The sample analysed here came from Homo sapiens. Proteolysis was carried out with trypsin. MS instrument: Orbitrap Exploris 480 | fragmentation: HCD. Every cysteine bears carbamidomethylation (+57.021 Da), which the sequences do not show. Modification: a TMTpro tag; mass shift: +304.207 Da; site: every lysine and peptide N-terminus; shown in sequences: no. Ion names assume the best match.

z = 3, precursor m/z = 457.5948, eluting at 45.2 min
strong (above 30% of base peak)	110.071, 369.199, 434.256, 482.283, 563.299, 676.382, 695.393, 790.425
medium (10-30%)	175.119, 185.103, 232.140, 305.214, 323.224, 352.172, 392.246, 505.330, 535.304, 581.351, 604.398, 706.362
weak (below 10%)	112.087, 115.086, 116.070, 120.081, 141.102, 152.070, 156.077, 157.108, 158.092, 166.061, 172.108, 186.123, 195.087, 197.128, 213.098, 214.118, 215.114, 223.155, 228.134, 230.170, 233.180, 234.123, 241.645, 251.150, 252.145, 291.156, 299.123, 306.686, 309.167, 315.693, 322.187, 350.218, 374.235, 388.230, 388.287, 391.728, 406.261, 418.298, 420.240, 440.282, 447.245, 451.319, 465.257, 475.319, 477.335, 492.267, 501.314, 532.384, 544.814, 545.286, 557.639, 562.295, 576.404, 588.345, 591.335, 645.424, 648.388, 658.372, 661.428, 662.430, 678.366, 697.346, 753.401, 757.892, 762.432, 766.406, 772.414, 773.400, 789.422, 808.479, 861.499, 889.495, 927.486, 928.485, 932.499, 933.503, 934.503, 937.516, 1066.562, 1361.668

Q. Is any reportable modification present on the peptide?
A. None.

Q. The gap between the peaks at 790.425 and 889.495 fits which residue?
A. Spacing 99.070 -> valine (V), residue mass 99.068.

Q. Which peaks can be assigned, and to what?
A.
110.07,imm(H)
112.09,imm(R-NH3)
157.11,y1-H2O
158.09,y1-NH3
175.12,y1
185.10,y3^2
186.12,internal NV-CO
195.09,internal HG
214.12,internal NV
215.11,y2-NH3
223.16,internal LH-CO
228.13,internal IN
232.14,y2
241.65,y4^2
251.15,internal LH
305.21,whole tag
350.22,internal VLH
352.17,y3-NH3
369.20,y3
406.26,a1
434.26,b1
465.26,y4-NH3
482.28,y4
535.30,a2
545.29,b2-H2O
563.30,b2
581.35,y5
648.39,a3
658.37,b3-H2O
676.38,b3
678.37,y6-NH3
695.39,y6
762.43,a4
772.41,b4-H2O
773.40,b4-NH3
790.43,b4
808.48,y7
861.50,a5
889.50,b5
937.52,y8

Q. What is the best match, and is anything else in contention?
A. EEINVLHGR [99%]

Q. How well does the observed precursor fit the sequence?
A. Calc. m/z 457.5952, error -0.9 ppm.

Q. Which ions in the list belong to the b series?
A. b1, b2, b3, b4 and b5.